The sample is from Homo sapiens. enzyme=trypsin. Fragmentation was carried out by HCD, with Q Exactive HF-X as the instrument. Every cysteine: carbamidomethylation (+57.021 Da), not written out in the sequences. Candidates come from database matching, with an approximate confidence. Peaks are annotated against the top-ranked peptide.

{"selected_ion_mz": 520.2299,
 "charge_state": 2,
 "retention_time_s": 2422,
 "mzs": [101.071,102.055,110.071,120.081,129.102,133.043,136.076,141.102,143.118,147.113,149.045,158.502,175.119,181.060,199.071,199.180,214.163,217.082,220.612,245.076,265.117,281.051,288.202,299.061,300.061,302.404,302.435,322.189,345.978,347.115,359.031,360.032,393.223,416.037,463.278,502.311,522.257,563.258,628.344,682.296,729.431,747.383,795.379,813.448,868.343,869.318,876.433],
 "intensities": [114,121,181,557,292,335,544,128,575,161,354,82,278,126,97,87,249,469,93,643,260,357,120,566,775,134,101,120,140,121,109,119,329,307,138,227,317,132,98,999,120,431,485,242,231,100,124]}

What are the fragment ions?
immonium E 102.06
immonium F 120.08
immonium C(cam) 133.04
y1 175.12
a2 217.08
b2 245.08
y2 322.19
y3 393.22
y5 682.30
y6 795.38

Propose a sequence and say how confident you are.
DEICEAFR [0.99]

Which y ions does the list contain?
y1, y2, y3, y5 and y6.

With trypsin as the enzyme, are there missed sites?
None.

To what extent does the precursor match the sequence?
The calculated value is m/z 520.2293, and the resulting error is +1.2 ppm.

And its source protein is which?
Vitamin D-binding protein (GC, P02774), residues 142 to 149; number of other genes with the same peptide: 1.